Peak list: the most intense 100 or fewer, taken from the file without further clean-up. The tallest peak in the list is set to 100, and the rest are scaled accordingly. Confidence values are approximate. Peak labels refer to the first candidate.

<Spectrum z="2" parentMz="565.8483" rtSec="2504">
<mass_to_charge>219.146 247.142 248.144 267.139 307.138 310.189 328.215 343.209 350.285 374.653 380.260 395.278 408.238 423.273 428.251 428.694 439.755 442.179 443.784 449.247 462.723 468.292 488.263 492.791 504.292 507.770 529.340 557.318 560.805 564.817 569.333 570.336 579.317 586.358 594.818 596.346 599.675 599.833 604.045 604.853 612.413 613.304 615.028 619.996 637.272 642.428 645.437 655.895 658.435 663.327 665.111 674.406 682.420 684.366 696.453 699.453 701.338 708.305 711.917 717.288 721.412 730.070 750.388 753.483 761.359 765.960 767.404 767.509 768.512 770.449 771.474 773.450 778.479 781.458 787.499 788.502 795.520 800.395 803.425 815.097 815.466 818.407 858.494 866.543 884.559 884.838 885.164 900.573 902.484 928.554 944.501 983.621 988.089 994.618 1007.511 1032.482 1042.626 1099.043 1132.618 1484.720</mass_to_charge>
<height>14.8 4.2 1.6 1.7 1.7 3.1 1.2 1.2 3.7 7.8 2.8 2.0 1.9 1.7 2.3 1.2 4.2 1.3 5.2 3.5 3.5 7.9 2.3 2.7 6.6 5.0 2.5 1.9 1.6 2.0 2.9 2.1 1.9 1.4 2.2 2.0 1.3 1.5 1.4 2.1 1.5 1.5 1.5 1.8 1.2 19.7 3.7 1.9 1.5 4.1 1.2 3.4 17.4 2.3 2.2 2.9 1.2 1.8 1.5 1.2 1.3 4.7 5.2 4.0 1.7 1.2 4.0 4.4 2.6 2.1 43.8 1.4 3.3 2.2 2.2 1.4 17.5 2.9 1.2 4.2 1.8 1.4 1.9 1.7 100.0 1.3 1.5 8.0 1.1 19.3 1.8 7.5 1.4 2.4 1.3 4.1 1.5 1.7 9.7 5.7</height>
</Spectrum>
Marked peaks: 529.340 -> y5 | 642.428 -> y6 +I | 771.474 -> y7 +E | 884.559 -> y8 +I | 983.621 -> y9 +V | 247.142 -> b2 +FV | 815.466 -> b7 | 408.238 -> b7^2 | 928.554 -> b8 +I | 866.543 -> y8-18 | 219.146 -> a2 | 248.144 -> b2 isotope
Sequences that fit:
1. FVIEIRGILA (confidence 0.99)
Calculated mass: 1129.6859 Da; Error: -3.4 ppm; Matched intensity: 45%; Cleavages seen: 7 of 9; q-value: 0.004

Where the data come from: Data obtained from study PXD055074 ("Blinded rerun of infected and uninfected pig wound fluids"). The sample is from Sus scrofa domesticus. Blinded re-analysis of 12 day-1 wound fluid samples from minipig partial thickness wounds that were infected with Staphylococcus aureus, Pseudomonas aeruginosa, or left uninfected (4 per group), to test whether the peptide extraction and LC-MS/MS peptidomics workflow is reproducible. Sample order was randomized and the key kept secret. Experimental condition: material: wound fluid from dressing; time: 24 hours post infection (day 1); extract: endogenous peptides (30 kDa filtrate). Proteolysis: trypsin. The data come from timsTOF HT.